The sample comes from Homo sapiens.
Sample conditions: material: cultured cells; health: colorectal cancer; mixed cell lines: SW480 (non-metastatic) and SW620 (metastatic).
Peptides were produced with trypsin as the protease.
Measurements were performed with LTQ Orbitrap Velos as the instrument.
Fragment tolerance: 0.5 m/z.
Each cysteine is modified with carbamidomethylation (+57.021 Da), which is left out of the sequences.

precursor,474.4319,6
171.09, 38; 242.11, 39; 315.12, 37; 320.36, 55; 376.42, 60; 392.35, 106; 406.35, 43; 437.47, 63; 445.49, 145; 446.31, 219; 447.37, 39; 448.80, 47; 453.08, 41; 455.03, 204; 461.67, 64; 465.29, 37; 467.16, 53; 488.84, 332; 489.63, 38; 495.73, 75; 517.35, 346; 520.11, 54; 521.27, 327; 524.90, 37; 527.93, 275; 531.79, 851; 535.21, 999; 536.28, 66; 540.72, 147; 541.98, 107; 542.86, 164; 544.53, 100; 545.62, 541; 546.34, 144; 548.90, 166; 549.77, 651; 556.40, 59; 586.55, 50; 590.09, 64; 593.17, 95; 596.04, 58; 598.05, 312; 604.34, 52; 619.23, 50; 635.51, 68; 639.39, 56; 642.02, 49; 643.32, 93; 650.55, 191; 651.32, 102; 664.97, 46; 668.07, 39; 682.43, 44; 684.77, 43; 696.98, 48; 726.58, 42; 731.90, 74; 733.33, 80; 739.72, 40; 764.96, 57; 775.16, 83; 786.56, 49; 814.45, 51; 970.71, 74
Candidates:
1. VAAPKHWMLDKLTGVFAPRPSTGPHK	90%
Modified residues: none; Molecular formula: C131H205N37O32S; Monoisotopic mass: 2840.5272 Da; Precursor mass error: +7.2 ppm; Intensity explained: 18%; Bonds covered: 8 of 25; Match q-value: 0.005; Order not shown by the fragments: V1-A2, P4-K5, W7-L12, T13-G14, F16-A17, P18-K26
Identified fragments: 171.09 (b2); 242.11 (b3); 467.16 (b5); 488.84 (y9²⁺); 517.35 (b14³⁺); 521.27 (y5-H2O); 598.05 (y11²⁺); 604.34 (b6); 726.58 (y14²⁺); 775.16 (b14²⁺)